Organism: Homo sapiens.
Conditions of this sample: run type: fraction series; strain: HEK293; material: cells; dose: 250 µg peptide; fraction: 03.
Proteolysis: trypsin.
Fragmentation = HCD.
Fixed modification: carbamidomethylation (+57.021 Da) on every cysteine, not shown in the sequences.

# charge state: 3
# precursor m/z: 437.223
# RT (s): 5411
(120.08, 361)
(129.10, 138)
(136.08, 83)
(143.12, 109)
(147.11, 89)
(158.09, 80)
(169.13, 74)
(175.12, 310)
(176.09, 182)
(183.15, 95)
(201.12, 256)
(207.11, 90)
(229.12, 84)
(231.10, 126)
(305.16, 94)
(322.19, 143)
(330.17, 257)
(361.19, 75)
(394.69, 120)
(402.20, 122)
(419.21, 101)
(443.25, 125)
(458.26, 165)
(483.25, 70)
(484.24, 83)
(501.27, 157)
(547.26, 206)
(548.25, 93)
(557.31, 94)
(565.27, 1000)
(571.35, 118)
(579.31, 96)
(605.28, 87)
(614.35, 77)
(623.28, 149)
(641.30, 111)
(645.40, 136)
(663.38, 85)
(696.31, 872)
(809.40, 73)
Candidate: (+43.01)-KTEVLMENFR (confidence 0.99)
PTMs: carbamylation on the N-terminus | Matched intensity: 69% | Cleavages seen: 6 of 9 | From protein: RuvB-like 1 (RUVBL1, Q9Y265) | Location: 108-117 | Taxon: Homo sapiens | Neutral mass: 1308.647 Da
Ion assignments:
| m/z | ion |
|---|---|
| 175.12 | y1 |
| 322.19 | y2 |
| 565.27 | y4 |
| 696.31 | y5 |
| 809.40 | y6 |
| 402.20 | b3 |
| 501.27 | b4 |
| 614.35 | b5 |
| 158.09 | y1-NH3 |
| 305.16 | y2-NH3 |
| 419.21 | y3-NH3 |
| 547.26 | y4-H2O |
| 548.25 | y4-NH3 |
| 483.25 | b4-H2O |
| 484.24 | b4-NH3 |
| 201.12 | int. EV-CO |
| 229.12 | int. EV |
| 231.10 | int. TE |
| 330.17 | int. TEV |
| 443.25 | int. TEVL |
| 120.08 | imm. F |